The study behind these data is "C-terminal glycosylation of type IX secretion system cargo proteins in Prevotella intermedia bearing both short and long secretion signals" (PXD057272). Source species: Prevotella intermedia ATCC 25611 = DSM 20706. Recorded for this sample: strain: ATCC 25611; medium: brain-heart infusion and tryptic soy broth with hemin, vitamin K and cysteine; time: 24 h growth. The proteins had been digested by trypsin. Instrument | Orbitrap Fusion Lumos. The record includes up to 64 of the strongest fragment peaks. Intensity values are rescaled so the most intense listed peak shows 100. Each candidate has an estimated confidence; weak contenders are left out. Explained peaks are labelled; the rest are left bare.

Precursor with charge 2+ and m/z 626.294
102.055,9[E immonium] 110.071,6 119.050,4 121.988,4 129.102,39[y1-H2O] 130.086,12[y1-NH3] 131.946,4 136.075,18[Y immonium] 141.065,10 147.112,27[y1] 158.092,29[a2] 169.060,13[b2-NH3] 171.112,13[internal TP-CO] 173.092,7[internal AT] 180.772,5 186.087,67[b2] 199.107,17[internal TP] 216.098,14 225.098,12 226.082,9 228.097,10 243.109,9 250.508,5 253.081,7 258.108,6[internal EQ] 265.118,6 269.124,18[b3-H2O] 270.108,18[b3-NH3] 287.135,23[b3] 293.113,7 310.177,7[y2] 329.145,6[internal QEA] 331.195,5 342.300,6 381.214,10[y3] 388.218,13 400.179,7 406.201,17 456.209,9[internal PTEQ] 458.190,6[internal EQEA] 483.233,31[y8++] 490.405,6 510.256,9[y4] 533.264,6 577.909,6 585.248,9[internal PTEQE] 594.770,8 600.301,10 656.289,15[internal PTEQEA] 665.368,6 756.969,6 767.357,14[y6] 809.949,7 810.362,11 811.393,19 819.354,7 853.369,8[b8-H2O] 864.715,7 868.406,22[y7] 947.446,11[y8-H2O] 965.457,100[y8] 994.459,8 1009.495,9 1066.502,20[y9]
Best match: NATPTEQEAYK
Confidence: firm
Mods: none | Calculated monoisotopic mass: 1250.5779 Da | Cleavages seen: 8 of 10 | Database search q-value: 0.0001 | Measured neutral mass: 1250.573 Da | Order taken from the database: N1-A2, E6-Q7